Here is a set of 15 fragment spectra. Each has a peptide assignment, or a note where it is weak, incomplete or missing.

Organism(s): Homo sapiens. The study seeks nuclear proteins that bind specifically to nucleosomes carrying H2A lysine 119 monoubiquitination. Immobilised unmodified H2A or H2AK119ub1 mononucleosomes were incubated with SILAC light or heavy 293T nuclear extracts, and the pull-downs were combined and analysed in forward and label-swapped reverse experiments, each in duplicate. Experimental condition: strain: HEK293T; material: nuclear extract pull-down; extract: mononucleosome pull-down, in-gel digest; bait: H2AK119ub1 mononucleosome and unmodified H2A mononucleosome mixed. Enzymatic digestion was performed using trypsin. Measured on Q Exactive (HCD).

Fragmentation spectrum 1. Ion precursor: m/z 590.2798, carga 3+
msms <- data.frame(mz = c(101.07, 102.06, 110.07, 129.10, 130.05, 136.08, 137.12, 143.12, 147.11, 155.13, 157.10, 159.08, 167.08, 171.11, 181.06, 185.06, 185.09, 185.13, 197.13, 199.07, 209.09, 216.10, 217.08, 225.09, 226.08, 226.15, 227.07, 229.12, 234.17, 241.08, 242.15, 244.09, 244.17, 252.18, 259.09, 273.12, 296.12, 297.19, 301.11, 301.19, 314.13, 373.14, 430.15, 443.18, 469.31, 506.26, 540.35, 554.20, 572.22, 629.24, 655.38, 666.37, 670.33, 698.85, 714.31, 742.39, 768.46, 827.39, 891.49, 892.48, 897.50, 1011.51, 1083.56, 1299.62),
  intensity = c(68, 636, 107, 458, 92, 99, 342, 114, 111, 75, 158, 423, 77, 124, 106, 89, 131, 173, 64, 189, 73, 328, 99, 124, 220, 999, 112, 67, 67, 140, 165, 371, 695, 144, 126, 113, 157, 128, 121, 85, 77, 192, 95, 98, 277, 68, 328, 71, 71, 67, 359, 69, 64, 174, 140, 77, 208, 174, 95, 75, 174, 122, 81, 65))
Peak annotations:
y1 +K 147.11
y2 +P 244.17
y4 +PK 469.31
y5 +A 540.35
y6 +D 655.38
y7 +I 768.46
y8 +E 897.50
y9 +E[+57.0215] 1083.56
y12^2 +PSE 698.85
b2 +NE 244.09
b3 +E 373.14
y1-H2O 129.10
y2-H2O 226.15
b2-H2O 226.08
b2-NH3 227.07
a2 216.10
internal EPS-H2O 296.12
internal APK 297.19
internal EPS 314.13
internal EEPS 443.18
internal PSEE[+57.0215]E 629.24
immonium E 102.06
Peptide call: NEEPSEE[+57.0215]EIDAPKPK, probability 0.65; else NEEPSE[+57.0215]EEIDAPKPK, probability 0.10
Positional isomers that this scan does not fully resolve.

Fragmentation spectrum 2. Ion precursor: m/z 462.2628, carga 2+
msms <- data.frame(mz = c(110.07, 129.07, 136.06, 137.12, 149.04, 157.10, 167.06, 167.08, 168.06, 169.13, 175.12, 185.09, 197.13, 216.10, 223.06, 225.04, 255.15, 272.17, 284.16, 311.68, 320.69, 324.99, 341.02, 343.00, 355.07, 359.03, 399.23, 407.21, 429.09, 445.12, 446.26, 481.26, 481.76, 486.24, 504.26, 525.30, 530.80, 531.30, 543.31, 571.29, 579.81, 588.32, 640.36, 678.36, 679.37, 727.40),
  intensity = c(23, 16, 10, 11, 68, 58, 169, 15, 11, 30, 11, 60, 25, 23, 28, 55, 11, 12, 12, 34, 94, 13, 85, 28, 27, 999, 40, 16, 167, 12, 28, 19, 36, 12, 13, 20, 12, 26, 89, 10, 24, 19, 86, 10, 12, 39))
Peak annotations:
y4 446.26
y5 +P 543.31
y6 +P 640.36
y6^2 320.69
y7 +S 727.40
b2 +VP 197.13
b3 +S 284.16
y1-H2O 137.12
a2 169.13
immonium H 110.07
Peptide call: VPSPPPGHK[+8.0142], probability 0.99
Modifications: a heavy SILAC label on K9
Protein: DNA topoisomerase 1 (TOP1, P11387)
Order not shown by the fragments: V1-P2, P6-K9

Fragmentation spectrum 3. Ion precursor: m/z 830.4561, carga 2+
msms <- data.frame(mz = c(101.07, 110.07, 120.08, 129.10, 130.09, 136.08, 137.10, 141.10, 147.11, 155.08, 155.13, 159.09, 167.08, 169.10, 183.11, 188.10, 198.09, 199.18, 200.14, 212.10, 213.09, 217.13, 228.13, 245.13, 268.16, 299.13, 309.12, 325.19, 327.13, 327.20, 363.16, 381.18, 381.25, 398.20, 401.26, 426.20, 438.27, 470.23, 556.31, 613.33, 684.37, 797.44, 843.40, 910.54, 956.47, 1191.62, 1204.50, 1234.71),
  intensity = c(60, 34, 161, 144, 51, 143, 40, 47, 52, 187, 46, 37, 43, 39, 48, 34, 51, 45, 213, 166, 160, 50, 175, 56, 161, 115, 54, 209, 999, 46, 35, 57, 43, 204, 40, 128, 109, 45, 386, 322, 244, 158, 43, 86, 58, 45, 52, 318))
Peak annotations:
y1 +K 147.11
y6 556.31
y7 +G 613.33
y8 +A 684.37
y9 +I 797.44
y10 +I 910.54
y13 +PNI 1234.71
b2 +[+26.0157]-EG 213.09
b3 +N 327.13
b4 +V 426.20
y1-H2O 129.10
y1-NH3 130.09
b3-H2O 309.12
a3 299.13
a4 398.20
internal GP 155.08
internal NI-CO 200.14
internal PN 212.10
internal NI 228.13
internal PNI 325.19
internal PNII 438.27
Peptide call: [+26.0157]-EGNVPNIIIAGPPGTGK, probability 0.90
Modifications: an acetaldehyde adduct on the N-terminus
Protein: Replication factor C subunit 2 (RFC2, P35250)
Order not shown by the fragments: E1-G2, P5-I7, P12-G16

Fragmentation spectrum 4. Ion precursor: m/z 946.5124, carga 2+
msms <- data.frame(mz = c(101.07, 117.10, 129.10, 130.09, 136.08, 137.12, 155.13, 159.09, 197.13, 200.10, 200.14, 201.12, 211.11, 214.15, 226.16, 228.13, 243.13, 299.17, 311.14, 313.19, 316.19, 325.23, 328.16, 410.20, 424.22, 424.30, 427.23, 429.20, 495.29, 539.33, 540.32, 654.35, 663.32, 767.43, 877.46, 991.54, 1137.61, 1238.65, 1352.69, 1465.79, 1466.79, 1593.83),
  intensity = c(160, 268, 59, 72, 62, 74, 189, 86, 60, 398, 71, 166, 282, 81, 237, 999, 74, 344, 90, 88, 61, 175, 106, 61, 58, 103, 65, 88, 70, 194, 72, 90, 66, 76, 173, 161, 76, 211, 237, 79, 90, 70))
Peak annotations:
y1 +K[+8.0142] 155.13
y2 +A 226.16
y3 +V 325.23
y4 +V 424.30
y5 +D 539.33
y7 +LD 767.43
y10 +EQL 1137.61
y12 +NT 1352.69
y13 +L 1465.79
y14 +Q 1593.83
b2 +VQ 228.13
b3 +A 299.17
b4 +Q 427.23
b5 +L 540.32
b6 +N 654.35
b11 1238.65
y1-H2O 137.12
y9-NH3 991.54
b2-NH3 211.11
b4-NH3 410.20
a2 200.14
internal QA 200.10
internal AQL 313.19
internal QAQ 328.16
internal DDVV 429.20
immonium Q 101.07
y13+i 1466.79
Peptide call: VQAQLNTEQLLDDVVAK[+8.0142], probability 0.99
Modifications: a heavy SILAC label on K17
Protein: UAP56-interacting factor (FYTTD1, Q96QD9)
Order not shown by the fragments: V1-Q2, E8-L10

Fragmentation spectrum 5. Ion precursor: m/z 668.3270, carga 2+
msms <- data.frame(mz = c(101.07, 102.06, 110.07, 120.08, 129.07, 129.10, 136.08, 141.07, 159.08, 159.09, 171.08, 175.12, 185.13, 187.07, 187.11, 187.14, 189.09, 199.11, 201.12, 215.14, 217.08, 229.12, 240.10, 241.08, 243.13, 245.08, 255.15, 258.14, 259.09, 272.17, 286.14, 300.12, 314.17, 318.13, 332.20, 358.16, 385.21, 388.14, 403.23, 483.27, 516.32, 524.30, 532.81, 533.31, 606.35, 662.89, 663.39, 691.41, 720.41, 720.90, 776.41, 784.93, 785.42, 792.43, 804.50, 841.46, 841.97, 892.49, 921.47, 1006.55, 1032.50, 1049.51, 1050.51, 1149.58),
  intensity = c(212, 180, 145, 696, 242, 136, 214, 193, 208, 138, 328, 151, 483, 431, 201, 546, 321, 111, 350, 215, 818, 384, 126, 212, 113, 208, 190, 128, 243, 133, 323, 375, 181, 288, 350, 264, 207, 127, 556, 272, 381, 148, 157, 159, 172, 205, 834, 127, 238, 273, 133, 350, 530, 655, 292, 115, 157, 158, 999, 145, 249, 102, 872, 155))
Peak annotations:
y1 +R[+10.0083] 185.13
y2 +F 332.20
y3 +A 403.23
y4 +L 516.32
y5 +F 663.39
y6 +E 792.43
y7 +E 921.47
y8 +E 1050.51
y9 +V 1149.58
b2 +AD 187.07
b3 +V 286.14
y8-H2O 1032.50
a2 159.08
a3 258.14
internal VEE 358.16
immonium E 102.06
immonium F 120.08
Peptide call: ADVEEEFLAFR[+10.0083], probability 0.99
Modifications: a heavy SILAC label on R11
Protein: Proliferation marker protein Ki-67 (MKI67, P46013)
Order not shown by the fragments: A1-D2

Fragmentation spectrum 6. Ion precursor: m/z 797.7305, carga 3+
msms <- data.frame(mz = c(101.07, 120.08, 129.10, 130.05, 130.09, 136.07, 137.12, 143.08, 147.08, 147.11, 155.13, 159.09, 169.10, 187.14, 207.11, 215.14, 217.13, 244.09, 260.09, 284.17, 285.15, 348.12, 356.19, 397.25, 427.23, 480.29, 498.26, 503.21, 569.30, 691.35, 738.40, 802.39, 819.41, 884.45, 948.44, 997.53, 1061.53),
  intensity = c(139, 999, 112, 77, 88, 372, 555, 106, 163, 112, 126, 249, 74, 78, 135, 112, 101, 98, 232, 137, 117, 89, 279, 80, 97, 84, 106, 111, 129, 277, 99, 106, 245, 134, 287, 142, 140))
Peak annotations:
y1 +K[+8.0142] 155.13
y2 +E 284.17
y3 +I 397.25
y5 +FM[+15.9949] 691.35
y6 +Q 819.41
y7 +E 948.44
y8 +L 1061.53
b4 480.29
b7^2 +PFE 427.23
y1-H2O 137.12
y6-NH3 802.39
y7-CH4SO 884.45
internal EPFE 503.21
immonium Q 101.07
immonium F 120.08
Peptide call: LK[+8.0142]TEPFEENSFLEQFM[+15.9949]IEK[+8.0142], probability 0.99
Modifications: a heavy SILAC label on K2, oxidation on M16 and a heavy SILAC label on K19
Protein: Non-homologous end-joining factor 1 (NHEJ1, Q9H9Q4)
Order not shown by the fragments: L1-E4, P5-E7, E8-F11, F15-M16

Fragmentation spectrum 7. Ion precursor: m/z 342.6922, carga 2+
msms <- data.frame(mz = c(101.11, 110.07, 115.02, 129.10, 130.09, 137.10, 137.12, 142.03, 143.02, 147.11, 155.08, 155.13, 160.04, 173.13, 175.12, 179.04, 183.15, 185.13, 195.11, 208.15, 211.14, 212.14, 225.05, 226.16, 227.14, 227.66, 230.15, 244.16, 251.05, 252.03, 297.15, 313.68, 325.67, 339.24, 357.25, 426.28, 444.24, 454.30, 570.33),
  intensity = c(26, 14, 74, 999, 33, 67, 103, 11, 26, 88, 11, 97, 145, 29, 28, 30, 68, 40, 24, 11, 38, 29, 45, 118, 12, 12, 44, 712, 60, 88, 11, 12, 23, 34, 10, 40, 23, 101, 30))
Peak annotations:
y1 +K[+8.0142] 155.13
y2 +A 226.16
y3 +L 339.24
y4 +S 426.28
y6 +GS 570.33
y1-H2O 137.12
y2-H2O 208.15
Peptide call: NGSSLAK[+8.0142], probability 0.90
Modifications: a heavy SILAC label on K7
Protein: Histone H1.10 (H1-10, Q92522)
Order not shown by the fragments: G2-S3

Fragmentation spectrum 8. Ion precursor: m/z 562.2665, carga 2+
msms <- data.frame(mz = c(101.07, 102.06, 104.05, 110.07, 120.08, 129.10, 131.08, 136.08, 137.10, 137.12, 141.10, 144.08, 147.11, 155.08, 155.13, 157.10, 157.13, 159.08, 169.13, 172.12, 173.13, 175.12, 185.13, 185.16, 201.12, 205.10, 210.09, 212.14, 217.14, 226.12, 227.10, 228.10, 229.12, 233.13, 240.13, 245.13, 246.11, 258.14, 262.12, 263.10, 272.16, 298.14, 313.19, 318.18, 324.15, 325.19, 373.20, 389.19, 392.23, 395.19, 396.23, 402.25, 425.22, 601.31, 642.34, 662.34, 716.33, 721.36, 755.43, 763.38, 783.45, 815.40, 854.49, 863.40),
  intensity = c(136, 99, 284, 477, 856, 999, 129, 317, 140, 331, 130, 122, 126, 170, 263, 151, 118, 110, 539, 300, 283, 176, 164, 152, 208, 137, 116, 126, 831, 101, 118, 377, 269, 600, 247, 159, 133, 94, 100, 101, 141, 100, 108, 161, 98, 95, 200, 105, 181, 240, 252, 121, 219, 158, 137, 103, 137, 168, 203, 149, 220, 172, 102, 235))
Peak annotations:
y1 +K[+8.0142] 155.13
y3 +SM 373.20
y5 +VE 601.31
y6 +D 716.33
y7 +F 863.40
y1-H2O 137.12
a2 233.13
immonium E 102.06
immonium M 104.05
immonium F 120.08
Peptide call: M[+15.9949]IFDVESMK[+8.0142], probability 0.75

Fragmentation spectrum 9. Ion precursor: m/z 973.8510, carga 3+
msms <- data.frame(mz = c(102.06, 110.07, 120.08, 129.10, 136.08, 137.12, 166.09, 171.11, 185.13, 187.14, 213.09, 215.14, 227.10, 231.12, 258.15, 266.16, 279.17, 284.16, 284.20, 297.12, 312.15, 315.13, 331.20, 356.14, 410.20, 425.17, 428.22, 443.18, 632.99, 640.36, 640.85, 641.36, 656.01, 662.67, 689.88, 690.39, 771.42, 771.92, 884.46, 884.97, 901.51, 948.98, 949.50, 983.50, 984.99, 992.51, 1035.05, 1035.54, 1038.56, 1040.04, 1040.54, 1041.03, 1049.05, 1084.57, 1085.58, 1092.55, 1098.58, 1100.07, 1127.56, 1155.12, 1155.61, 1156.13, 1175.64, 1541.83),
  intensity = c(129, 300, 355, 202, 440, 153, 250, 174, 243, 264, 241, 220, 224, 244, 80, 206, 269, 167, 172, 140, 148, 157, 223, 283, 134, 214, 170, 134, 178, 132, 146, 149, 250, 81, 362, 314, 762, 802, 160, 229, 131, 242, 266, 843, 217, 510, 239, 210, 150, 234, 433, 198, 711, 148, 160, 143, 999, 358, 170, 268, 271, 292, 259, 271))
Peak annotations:
y1 +F 166.09
y2 +L 279.17
b2 +KH 266.16
b10^2 640.36
b11^2 +V 689.88
b12 +Y 1541.83
b12^2 771.42
b14^2 +PE 884.46
b15^2 +E 948.98
b16^2 +S 992.51
b17^2 +L 1049.05
b18^2 +V 1098.58
b19^2 +I 1155.12
b16-H2O^2 983.50
b17-H2O^2 1040.04
b17-NH3^2 1040.54
internal IG 171.11
internal TL-CO 187.14
internal TL 215.14
internal PE 227.10
internal IGS 258.15
internal PEE 356.14
internal FVY 410.20
internal PEES 443.18
immonium E 102.06
immonium H 110.07
immonium F 120.08
immonium Y 136.08
b10^2+i 640.85
b10^2+2i 641.36
b12^2+i 771.92
b14^2+i 884.97
Peptide call: KHHYLRPSLFVYPEESLVIGSSTLF, probability 0.99
Modifications: none
Protein: X-ray repair cross-complementing protein 6 (XRCC6, P12956)
Order not shown by the fragments: K1-H2, H3-F10, P13-E14, G20-T23

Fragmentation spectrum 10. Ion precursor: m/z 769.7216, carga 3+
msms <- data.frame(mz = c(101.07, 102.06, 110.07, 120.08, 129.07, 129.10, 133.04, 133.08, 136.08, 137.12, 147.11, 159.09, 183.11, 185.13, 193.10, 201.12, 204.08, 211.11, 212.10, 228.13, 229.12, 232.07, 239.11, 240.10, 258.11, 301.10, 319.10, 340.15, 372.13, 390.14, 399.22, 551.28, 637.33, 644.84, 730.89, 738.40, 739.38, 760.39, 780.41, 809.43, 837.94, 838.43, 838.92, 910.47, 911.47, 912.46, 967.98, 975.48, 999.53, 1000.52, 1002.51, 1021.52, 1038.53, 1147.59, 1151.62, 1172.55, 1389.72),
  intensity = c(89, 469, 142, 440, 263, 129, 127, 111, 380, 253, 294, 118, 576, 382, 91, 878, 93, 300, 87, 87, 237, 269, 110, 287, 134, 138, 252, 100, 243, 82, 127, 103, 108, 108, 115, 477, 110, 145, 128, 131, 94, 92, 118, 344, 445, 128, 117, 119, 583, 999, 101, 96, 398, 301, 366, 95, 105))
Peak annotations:
y1 +R[+10.0083] 185.13
y3 +VD 399.22
y6 +PEL 738.40
y7 +A 809.43
y8 +T 910.47
y9 +Q 1038.53
y10 +L 1151.62
y11^2 +H 644.84
y12 +T 1389.72
y13^2 +A 730.89
y14^2 +V 780.41
y15^2 +D 837.94
y16^2 +F 911.47
y17^2 +Q 975.48
b2 +EV 229.12
y9-NH3 1021.52
b2-H2O 211.11
b3-H2O 340.15
a1 102.06
a2 201.12
internal TH 239.11
internal EQ-H2O 240.10
internal EQ 258.11
immonium Q 101.07
immonium H 110.07
immonium F 120.08
Peptide call: EVEQFDVATHLQTAPELVDR[+10.0083], probability 0.99
Modifications: a heavy SILAC label on R20
Protein: Probable U3 small nucleolar RNA-associated protein 11 (UTP11, Q9Y3A2)
Order not shown by the fragments: E1-V2, P15-L17, V18-D19

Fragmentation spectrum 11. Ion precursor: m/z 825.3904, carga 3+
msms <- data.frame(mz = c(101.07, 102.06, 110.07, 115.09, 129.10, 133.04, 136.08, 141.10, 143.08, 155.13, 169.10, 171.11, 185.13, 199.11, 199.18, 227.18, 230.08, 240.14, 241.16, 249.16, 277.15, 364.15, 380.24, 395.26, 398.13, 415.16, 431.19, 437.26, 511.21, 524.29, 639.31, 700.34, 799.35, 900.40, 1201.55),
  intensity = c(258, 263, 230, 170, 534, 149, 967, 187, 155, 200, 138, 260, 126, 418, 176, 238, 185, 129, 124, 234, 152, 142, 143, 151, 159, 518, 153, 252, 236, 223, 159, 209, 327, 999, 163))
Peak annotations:
y1 +K[+8.0142] 155.13
y3 +PQ 380.24
y4 +G 437.26
y5 +S 524.29
y7 +C[+57.0215]D 799.35
y8 +T 900.40
y11 +STL 1201.55
y13^2 +PT 700.34
b2 +DN 230.08
b4 +QG 415.16
b4-NH3 398.13
b5-NH3 511.21
internal AA-CO 115.09
internal AP-CO 141.10
internal AA 143.08
internal AP 169.10
internal GI 171.11
internal PT 199.11
internal IL-CO 199.18
internal IL 227.18
internal AAP 240.14
internal LY-CO 249.16
internal LY 277.15
immonium Q 101.07
immonium E 102.06
immonium C(cam) 133.04
immonium Y 136.08
Peptide call: DNQGILYEAAPTSTLTC[+57.0215]DSGPQK[+8.0142], probability 0.99
Modifications: carbamidomethylation on C17 and a heavy SILAC label on K23
Protein: Serine/threonine-protein kinase VRK3 (VRK3, Q8IV63)
Order not shown by the fragments: D1-N2, Q3-G4, I5-A10, P11-T12, S13-L15, C17-D18, P21-Q22

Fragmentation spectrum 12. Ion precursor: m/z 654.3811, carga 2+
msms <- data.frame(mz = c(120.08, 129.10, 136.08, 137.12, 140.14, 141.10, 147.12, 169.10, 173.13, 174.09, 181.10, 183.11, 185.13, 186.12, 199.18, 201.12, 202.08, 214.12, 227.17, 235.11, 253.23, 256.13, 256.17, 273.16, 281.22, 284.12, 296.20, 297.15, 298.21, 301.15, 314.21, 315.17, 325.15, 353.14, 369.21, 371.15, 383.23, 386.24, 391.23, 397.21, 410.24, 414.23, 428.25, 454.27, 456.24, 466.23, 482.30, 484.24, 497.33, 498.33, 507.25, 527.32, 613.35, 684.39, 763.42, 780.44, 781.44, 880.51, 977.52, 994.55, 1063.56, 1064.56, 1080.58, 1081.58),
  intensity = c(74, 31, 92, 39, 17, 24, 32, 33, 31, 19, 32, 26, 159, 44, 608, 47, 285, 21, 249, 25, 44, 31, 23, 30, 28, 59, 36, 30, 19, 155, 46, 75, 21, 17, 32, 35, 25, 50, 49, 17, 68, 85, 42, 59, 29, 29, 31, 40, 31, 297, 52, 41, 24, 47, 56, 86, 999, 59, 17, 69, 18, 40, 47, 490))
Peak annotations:
y1 +R[+10.0083] 185.13
y2 +I 298.21
y4 +SL 498.33
y5 +D 613.35
y6 +A 684.39
y7 +P 781.44
y7^2 391.23
y8 +V 880.51
y9 +N 994.55
y10 +S 1081.58
b2 +II 227.17
b3 +S 314.21
b4 +N 428.25
b5 +V 527.32
y9-NH3 977.52
y10-NH3 1064.56
b3-H2O 296.20
b4-H2O 410.24
a2 199.18
internal PA-CO 141.10
internal PA 169.10
internal IS-CO 173.13
internal SN-CO 174.09
internal IS-H2O 183.11
internal NV-CO 186.12
internal IS 201.12
internal SN 202.08
internal NV 214.12
internal PAD 284.12
internal ISN-H2O 297.15
internal SNV 301.15
internal ISN 315.17
internal PADS 371.15
internal ISNV 414.23
internal PADSL 484.24
Peptide call: IISNVPADSLIR[+10.0083], probability 0.99
Modifications: a heavy SILAC label on R12
Protein: Tyrosine-protein kinase BAZ1B (BAZ1B, Q9UIG0)
Order not shown by the fragments: S9-L10

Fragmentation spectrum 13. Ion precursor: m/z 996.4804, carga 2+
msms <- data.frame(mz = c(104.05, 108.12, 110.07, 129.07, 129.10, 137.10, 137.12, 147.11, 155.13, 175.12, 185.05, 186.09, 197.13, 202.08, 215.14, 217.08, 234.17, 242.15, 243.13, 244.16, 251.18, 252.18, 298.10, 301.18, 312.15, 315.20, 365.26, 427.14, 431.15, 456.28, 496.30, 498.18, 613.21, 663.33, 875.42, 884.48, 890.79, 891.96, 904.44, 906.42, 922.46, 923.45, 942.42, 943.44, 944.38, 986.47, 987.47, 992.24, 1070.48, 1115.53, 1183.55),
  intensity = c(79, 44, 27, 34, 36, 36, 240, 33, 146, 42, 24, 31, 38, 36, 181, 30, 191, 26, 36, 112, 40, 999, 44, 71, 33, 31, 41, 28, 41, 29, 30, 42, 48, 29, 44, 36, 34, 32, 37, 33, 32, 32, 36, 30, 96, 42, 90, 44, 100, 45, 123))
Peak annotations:
y1 +K[+8.0142] 155.13
y2 +P 252.18
y3 +L 365.26
y4 +M 496.30
y8 942.42
y9 +Q 1070.48
y15^2 875.42
b2 +EI 243.13
b8 922.46
y1-H2O 137.12
y2-H2O 234.17
y16-NH3^2 923.45
b3-H2O 312.15
a2 215.14
p-H2O^2 987.47
internal SN 202.08
internal SE 217.08
internal LQ 242.15
internal SNND 431.15
immonium M 104.05
Peptide call: EISNNDK[+8.0142]LQDDSEMLPK[+8.0142], probability 0.90
Modifications: a heavy SILAC label on K7 and a heavy SILAC label on K17
Protein: Nibrin (NBN, O60934)
Order not shown by the fragments: E1-I2, S3-L8, D10-E13

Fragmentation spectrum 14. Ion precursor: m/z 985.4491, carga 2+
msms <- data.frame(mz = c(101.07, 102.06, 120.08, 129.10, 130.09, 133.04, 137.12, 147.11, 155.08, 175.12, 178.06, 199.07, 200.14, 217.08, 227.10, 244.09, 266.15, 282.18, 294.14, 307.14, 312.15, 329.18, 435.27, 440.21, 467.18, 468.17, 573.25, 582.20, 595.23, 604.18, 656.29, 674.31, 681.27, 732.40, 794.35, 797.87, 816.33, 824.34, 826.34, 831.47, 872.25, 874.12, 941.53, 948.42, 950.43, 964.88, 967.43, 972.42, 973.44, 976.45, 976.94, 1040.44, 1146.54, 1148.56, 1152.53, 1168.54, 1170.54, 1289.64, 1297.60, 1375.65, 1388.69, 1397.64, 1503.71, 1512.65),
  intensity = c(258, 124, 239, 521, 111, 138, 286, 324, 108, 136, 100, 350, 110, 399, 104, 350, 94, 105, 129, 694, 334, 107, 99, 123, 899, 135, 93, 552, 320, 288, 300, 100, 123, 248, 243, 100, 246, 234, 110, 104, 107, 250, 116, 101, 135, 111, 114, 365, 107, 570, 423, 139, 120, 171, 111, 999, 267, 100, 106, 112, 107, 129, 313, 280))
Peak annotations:
y1 +K 147.11
y2 +C[+57.0215] 307.14
y3 +C[+57.0215] 467.18
y4 +D 582.20
y5 +V 681.27
y6 +L 794.35
y8 +GV 950.43
y10 +PV 1146.54
y12 +TQ 1375.65
y13 +D[+21.9819] 1512.65
b2 +ES 217.08
b5 +LQD[+21.9819] 595.23
b7 +TQ 824.34
b12 1289.64
b13 +V 1388.69
b14 +D 1503.71
y1-H2O 129.10
y1-NH3 130.09
b2-H2O 199.07
b3-H2O 312.15
b4-H2O 440.21
a1 102.06
p-H2O^2 976.45
p-NH3^2 976.94
internal SLQ 329.18
immonium Q 101.07
immonium C(cam) 133.04
Peptide call: ESLQDTQPVGVLVDC[+57.0215]C[+57.0215]K with a sodium ion in place of a proton (+21.982 Da) (unlocalised), probability 0.90
Protein: RNA cytidine acetyltransferase (NAT10, Q9H0A0)

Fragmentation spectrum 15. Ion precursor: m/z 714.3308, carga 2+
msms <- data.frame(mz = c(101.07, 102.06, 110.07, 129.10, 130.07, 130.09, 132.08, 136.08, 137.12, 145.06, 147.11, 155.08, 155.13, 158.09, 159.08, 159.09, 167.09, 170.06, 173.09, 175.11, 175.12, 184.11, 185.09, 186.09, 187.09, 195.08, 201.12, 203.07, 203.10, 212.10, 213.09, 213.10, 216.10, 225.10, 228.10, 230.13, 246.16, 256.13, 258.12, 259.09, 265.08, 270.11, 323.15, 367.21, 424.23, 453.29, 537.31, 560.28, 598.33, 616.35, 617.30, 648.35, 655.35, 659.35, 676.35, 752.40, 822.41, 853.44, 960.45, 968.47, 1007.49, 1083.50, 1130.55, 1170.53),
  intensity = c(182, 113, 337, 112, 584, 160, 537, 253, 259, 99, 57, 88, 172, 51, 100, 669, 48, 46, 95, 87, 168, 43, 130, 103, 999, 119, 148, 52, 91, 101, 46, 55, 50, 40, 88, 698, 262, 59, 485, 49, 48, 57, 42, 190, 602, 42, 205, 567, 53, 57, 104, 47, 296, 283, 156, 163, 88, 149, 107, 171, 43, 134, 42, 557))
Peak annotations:
y1 +K[+8.0142] 155.13
y3 +PD 367.21
y4 +G 424.23
y5 +L 537.31
y7 +SQ 752.40
y8 +T 853.44
y9 +D 968.47
y10 +D 1083.50
y11 +S 1170.53
b2 +AW 258.12
y1-H2O 137.12
y6-NH3 648.35
a2 230.13
internal GPD 270.11
immonium Q 101.07
immonium W 159.09
Peptide call: AWSDDTSQLGPDK[+8.0142], probability 0.99
Modifications: a heavy SILAC label on K13
Protein: General transcription factor IIH subunit 4 (GTF2H4, Q92759)
Order not shown by the fragments: A1-W2, S7-Q8, P11-D12